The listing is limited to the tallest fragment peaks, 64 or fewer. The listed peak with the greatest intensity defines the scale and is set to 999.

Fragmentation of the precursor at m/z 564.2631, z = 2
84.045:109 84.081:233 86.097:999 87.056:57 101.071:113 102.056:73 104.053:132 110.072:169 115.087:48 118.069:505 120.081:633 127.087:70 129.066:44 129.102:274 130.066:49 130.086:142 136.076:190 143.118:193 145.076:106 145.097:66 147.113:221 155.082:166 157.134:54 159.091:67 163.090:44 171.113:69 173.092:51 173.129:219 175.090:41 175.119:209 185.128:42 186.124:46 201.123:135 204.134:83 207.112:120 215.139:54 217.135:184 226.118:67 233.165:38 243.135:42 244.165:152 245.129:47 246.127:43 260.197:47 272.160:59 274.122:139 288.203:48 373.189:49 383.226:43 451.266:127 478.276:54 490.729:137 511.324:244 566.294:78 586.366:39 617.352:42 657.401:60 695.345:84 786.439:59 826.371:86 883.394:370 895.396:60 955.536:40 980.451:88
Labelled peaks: 175.119: y1+ +R, 288.203: y2+ +I, 451.266: y3+ +Y, 566.294: y4+ +D, 826.371: y6+ +ME, 883.394: y7+ +G, 980.451: y8+ +P, 490.729: y8++, 245.129: b2+ +FP, 217.135: a2+, 127.087: int(PG-CO), 155.082: int(PG), 84.045: immonium E-H2O, 86.097: immonium L/I, 102.056: immonium E, 104.053: immonium M, 120.081: immonium F, 136.076: immonium Y
Possible peptides: {"FPGMEDYIR": "high, 99%"}
Modified residues: none; Molecular formula: C51H74N12O15S; Theoretical neutral mass: 1126.5117 Da; Share of listed intensity explained: 45%; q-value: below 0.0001; Order not shown by the fragments: M4-E5

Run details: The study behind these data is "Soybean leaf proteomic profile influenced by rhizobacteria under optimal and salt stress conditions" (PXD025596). Organism: Glycine max. Recorded for this sample: material: leaf; setting: growth chamber, vermiculite; time: 28 days after planting. The peptides result from digestion with trypsin. The spectra were recorded on Q Exactive HF.